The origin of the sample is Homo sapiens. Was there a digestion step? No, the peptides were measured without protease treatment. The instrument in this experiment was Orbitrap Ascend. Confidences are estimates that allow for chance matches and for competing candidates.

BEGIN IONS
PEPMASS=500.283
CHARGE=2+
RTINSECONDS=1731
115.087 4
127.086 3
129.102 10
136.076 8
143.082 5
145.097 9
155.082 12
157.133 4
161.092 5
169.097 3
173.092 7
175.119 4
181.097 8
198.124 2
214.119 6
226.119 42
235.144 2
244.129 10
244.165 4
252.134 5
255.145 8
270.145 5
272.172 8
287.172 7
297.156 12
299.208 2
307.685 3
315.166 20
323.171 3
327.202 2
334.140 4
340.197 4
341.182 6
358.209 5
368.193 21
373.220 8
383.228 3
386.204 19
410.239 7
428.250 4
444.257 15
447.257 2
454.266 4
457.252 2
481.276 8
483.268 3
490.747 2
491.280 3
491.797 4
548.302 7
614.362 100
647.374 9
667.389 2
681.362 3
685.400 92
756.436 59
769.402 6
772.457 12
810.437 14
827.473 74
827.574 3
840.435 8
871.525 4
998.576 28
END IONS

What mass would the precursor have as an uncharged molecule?
998.551 Da; that is (m/z − 1.00728) times 2.

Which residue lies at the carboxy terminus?
That is arginine (R).

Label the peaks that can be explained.
175.119	y1
272.172	y2
373.220	y3
444.257	y4
614.362	y6
307.685	y6^2
685.400	y7
756.436	y8
827.473	y9
173.092	b2
244.129	b3
315.166	b4
386.204	b5
255.145	y2-NH3
483.268	y5-H2O
667.389	y7-H2O
155.082	b2-H2O
226.119	b3-H2O
297.156	b4-H2O
368.193	b5-H2O
481.276	b6-H2O
145.097	a2
287.172	a4
358.209	a5
491.280	p-H2O^2
115.087	int AA-CO
143.082	int AA
214.119	int AAA
252.134	int ATP-H2O
270.145	int ATP
327.202	int AAAI

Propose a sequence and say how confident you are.
ATAAAIGATPR (confident)

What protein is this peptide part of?
Nuclear mitotic apparatus protein 1 (NUMA1, Q14980), residues 2098 to 2108.

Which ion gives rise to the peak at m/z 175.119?
The m/z 175.119 peak is y1, meaning the last residue (R), charge 1+.